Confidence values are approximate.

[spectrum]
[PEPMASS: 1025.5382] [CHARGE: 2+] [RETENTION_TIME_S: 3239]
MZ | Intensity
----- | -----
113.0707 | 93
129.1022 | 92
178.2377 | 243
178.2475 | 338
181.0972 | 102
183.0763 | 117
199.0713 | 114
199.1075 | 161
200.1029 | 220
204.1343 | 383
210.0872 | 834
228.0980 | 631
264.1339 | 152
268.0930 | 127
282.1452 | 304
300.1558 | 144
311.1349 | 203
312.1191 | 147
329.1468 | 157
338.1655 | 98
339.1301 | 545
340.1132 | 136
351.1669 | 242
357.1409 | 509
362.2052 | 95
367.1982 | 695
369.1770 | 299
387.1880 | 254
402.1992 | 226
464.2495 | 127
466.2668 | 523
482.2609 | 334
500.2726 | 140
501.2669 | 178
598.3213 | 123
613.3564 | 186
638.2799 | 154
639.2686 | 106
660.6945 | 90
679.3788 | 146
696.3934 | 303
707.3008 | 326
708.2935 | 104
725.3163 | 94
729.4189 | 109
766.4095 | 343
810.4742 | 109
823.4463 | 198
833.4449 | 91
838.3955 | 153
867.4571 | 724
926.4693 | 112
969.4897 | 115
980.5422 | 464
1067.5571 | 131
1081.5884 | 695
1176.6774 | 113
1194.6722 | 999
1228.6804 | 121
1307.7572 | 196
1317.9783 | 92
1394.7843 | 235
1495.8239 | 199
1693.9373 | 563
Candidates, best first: {"[+26.0157]-NSEPTTSILTITSNVVYGK": "80%"}
Observed mass: 2049.062 Da
Fragment matches:
mz,ion
113.0707,a1+
129.1022,y1-H2O+
181.0972,int(PT-H2O)
199.1075,int(PT)
200.1029,a2+
204.1343,y2+
210.0872,b2-H2O+
228.0980,b2+
282.1452,int(PTT-H2O)
300.1558,int(PTT)
329.1468,a3+
339.1301,b3-H2O+
340.1132,b3-NH3+
357.1409,b3+
362.2052,int(VVY)
367.1982,y3+
387.1880,int(PTTS)
402.1992,int(TSNV)
466.2668,y4+
482.2609,y9-NH3++
500.2726,int(PTTSI)
613.3564,int(PTTSIL)
638.2799,b6-H2O+
639.2686,b6-NH3+
679.3788,y6+
725.3163,b7-H2O+
766.4095,y7+
838.3955,b8-H2O+
867.4571,y8+
969.4897,b9+
980.5422,y9+
1081.5884,y10+
1194.6722,y11+
1307.7572,y12+
1394.7843,y13+
1495.8239,y14+
1693.9373,y16+

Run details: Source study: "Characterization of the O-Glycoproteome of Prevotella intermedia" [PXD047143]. The sample was prepared from Prevotella intermedia ATCC 25611 = DSM 20706. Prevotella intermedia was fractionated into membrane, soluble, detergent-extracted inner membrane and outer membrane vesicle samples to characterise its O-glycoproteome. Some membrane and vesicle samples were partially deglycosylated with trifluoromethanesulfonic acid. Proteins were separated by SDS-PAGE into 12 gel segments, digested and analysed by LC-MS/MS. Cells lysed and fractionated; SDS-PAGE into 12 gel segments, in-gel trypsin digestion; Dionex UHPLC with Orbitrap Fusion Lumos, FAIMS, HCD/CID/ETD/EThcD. The protease here was trypsin. Spectra from Orbitrap Fusion Lumos, fragmentation method HCD.